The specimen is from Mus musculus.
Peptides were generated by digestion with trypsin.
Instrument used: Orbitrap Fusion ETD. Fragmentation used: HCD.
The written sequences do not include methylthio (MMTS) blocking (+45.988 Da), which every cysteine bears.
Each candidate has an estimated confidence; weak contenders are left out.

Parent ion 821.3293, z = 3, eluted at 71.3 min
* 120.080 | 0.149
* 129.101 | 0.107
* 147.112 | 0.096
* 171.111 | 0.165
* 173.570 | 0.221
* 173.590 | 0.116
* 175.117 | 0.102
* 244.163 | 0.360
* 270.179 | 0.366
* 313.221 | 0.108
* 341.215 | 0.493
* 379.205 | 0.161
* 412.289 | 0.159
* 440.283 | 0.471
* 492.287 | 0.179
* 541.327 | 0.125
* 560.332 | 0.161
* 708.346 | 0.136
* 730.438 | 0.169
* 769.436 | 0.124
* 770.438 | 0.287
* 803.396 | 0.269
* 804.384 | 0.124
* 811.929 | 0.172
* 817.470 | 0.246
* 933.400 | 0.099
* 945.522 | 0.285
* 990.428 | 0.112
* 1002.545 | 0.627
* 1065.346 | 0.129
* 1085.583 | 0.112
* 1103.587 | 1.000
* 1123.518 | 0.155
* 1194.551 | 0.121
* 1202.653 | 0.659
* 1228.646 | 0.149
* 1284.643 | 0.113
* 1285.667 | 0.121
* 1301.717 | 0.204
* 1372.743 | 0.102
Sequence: DM[Oxidation]HGDSEYNIM[Oxidation]FGPDICGPGTK
Estimated confidence: about even, 60%
Observed mass: 2460.966 Da
Ions assigned: {"immonium F": 120.080, "y_1-H2O": 129.101, "y_1": 147.112, "y_9": 933.400, "y_10": 990.428, "b_9": 1065.346}